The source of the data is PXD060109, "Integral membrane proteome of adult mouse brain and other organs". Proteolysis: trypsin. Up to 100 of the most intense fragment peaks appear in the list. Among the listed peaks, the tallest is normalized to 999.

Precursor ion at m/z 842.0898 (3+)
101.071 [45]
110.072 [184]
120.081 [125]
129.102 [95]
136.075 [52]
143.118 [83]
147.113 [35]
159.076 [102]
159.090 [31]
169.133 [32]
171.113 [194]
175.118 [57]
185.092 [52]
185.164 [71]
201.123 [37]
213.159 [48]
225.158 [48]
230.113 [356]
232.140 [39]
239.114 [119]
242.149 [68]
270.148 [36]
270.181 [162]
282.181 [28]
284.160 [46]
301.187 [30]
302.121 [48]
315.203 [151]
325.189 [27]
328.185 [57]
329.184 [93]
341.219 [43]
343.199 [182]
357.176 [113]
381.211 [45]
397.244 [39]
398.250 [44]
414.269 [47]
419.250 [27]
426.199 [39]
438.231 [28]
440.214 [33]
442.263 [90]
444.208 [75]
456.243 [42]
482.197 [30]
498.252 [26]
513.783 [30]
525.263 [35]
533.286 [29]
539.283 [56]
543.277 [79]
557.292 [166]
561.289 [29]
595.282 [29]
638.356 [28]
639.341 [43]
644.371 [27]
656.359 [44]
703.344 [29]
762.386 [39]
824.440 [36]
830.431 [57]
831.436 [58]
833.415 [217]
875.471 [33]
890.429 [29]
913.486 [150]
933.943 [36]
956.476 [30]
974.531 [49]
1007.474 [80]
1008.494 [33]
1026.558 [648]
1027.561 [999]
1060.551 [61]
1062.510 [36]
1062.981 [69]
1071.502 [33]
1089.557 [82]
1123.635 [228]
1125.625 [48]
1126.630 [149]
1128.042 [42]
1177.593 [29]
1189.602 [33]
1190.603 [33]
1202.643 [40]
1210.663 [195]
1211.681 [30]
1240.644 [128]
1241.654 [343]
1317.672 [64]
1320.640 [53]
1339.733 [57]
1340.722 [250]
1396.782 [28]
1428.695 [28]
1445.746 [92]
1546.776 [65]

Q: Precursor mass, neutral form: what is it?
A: That works out to 2523.248 Da: (m/z − 1.00728) × 3.

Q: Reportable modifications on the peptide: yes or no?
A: No, nothing to report.

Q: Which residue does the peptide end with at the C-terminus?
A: K (lysine).

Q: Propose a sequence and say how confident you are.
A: VAVIQFSEDSKMEFPLNAHFSK 99%

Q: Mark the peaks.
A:
b2	171.113
immonium H	110.072
b3	270.181
y8	913.486
immonium F	120.081
y1-H2O	129.102
a2	143.118
y17++	1007.474
y18-NH3++	1062.981
y9	1060.551
y11	1320.640
immonium Q	101.071
y3	381.211
y19++	1128.042
y18-H2O++	1062.510
y16++	933.943
y1	147.113
y18++	1071.502
y10 iso1	1190.603
y10	1189.602
y6	703.344
y20++	1177.593
y15++	890.429

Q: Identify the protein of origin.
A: Collagen alpha-3(VI) chain (Col6a3, E9PWQ3), residues 1268 to 1289.

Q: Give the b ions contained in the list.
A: b2 and b3.

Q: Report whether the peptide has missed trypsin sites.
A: 1 skipped, after K11.

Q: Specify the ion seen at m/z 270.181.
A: Identity of m/z 270.181: b3 - the first 3 residues (VAV), charge 1+.